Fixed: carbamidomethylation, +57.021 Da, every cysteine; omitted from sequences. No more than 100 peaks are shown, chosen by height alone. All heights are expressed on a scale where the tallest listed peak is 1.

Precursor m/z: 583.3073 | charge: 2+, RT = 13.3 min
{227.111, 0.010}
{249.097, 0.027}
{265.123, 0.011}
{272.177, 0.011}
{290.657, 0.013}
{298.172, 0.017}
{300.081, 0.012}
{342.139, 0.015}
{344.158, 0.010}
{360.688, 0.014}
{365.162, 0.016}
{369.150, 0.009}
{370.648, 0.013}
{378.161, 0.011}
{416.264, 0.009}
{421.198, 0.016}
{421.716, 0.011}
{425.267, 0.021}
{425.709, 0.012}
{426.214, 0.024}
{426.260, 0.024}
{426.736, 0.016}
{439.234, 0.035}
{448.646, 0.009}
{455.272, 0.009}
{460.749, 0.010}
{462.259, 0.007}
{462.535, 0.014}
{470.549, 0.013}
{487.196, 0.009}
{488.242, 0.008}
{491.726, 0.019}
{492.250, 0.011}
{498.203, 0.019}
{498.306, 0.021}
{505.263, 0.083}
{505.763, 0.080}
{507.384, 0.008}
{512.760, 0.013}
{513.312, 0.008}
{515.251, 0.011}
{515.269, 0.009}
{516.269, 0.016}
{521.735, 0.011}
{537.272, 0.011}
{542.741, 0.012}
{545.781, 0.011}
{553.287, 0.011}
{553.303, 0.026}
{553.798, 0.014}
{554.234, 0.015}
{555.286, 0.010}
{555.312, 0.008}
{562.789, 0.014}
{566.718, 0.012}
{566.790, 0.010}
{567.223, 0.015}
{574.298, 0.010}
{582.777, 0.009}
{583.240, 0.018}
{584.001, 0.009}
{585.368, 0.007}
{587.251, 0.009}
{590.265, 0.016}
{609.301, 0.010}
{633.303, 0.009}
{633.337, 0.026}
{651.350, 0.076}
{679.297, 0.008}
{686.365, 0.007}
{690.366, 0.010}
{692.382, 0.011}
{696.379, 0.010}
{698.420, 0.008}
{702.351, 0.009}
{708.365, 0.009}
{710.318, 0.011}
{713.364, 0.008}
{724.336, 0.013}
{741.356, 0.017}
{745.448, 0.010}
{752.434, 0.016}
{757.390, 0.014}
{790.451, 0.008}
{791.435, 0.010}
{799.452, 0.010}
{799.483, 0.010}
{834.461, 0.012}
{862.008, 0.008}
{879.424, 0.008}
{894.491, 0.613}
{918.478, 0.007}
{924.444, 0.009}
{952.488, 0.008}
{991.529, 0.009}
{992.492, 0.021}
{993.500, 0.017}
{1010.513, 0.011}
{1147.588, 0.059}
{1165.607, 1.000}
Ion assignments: y3+ (425.267); y7-NH3++ (439.234); y8++ (505.263); y8++ iso1 (505.763); b5+ (515.251); y4-NH3+ (537.272); y9-H2O++ (545.781); precursor-H2O++ (574.298); y5-H2O+ (633.337); y5+ (651.350); b7-NH3+ (724.336); b7+ (741.356); y7+ (894.491); y8-NH3+ (992.492); y8-NH3+ iso1 (993.500); precursor+ (1165.607)
Proposed peptide: GVN[Deamidated]SRPEHIR
Assignment confidence: low
Precursor neutral mass: 1164.600 Da

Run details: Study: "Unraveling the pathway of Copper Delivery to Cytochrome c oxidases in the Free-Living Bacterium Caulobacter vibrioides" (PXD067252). Derived from Caulobacter vibrioides NA1000. Experimental condition: strain: NA1000; material: whole cells. Digestion was done with trypsin. The data come from timsTOF Pro.